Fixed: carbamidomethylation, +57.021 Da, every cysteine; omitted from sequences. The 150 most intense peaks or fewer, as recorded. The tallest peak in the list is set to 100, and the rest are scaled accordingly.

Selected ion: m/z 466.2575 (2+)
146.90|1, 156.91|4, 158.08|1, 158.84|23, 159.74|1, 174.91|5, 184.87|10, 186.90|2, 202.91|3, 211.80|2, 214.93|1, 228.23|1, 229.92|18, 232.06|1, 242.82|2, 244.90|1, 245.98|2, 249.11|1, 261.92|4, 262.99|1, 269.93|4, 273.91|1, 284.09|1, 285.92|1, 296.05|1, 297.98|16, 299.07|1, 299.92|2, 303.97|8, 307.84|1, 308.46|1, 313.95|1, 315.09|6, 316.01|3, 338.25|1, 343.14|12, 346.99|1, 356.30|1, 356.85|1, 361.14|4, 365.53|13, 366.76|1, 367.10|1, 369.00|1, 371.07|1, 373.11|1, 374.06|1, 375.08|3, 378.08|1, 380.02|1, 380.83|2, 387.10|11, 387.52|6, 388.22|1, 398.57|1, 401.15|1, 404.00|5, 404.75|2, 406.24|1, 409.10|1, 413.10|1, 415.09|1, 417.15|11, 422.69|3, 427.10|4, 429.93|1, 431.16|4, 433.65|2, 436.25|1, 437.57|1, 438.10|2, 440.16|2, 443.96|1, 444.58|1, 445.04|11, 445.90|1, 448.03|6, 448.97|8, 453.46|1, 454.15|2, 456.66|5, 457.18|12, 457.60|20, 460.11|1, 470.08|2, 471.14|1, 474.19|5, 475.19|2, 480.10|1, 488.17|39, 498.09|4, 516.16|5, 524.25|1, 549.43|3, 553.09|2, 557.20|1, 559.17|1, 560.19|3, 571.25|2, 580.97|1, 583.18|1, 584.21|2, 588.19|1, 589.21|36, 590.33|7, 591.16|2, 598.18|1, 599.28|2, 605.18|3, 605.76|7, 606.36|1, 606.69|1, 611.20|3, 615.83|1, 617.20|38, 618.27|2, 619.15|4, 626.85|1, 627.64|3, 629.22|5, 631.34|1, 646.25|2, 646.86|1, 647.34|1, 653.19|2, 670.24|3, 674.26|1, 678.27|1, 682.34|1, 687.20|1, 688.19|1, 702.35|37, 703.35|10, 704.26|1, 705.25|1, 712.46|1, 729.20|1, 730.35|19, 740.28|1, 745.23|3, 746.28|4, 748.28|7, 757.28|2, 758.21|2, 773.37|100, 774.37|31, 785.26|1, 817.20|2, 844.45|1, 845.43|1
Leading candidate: SAALDIVDK
Match confidence: 0.65
Lower-ranked matches: SAAIDIVDK [0.30]
The I/L forms fit the peaks equally well.
Identified fragments under the best match: {"158.84": "b2", "229.92": "b3", "315.09": "a4", "343.14": "b4", "361.14": "y3", "387.10": "y7²⁺", "422.69": "y8²⁺", "474.19": "y4", "475.19": "y4 isotope", "589.21": "y5", "590.33": "y5 isotope", "670.24": "b7", "702.35": "y6", "703.35": "y6 isotope", "773.37": "y7", "774.37": "y7 isotope"}

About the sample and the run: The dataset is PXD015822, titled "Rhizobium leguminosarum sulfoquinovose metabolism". Sample organism: Rhizobium cf. leguminosarum. Sample conditions: material: whole cell lysate; treatment: sulfoquinovose. Proteins were digested with trypsin. Instrument: LTQ Orbitrap Elite (fragmentation by CID). Expect fragment mass errors of up to 0.5 m/z.